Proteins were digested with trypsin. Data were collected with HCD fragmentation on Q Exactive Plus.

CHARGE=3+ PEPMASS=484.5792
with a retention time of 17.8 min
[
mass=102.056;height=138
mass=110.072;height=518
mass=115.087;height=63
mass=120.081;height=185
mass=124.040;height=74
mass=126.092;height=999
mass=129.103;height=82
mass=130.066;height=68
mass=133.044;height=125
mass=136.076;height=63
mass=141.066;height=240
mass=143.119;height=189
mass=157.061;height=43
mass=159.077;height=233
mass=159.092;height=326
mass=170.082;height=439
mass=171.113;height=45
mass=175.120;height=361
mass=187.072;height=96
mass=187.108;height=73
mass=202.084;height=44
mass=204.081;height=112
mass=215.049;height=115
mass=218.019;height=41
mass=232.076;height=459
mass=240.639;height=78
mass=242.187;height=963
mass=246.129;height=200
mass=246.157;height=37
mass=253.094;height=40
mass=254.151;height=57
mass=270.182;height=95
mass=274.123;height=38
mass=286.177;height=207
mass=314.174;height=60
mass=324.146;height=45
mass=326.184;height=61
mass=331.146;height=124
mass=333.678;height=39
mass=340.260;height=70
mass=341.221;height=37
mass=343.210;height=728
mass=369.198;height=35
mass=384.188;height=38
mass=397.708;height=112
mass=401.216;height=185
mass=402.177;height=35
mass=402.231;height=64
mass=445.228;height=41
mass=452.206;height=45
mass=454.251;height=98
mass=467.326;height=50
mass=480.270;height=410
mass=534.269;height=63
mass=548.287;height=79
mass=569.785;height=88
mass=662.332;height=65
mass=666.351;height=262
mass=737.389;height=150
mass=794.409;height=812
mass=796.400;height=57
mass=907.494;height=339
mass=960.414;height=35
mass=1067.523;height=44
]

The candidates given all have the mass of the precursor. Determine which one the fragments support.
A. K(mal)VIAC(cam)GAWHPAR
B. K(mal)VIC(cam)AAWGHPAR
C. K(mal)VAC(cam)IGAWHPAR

C, which is K(mal)VAC(cam)IGAWHPAR. How many b and y ions match? 13 for A, 9 for B and 17 for C.

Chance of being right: 0.99
Peak annotations: 794.409 y7, 343.210 y3, 110.072 imm. H, 232.076 int AC(cam), 480.270 y4, 175.120 y1, 907.494 y8, 159.092 imm. W, 666.351 y5, 286.177 a2, 246.129 int C(cam)I-CO, 143.119 int VA-CO, 737.389 y6, 133.044 imm. C(cam), 331.146 int VAC(cam), 204.081 int AC(cam)-CO, 397.708 y7++, 454.251 y8++, 569.785 y10++, 240.639 y4++, 187.108 a1, 534.269 y9++, 326.184 y3-NH3, 314.174 b2, 324.146 int WH, 452.206 int GAWH, 171.113 int VA, 1067.523 y9, 333.678 y5++, 274.123 int C(cam)I, 246.157 y2, 402.177 int AC(cam)IG, 369.198 y6++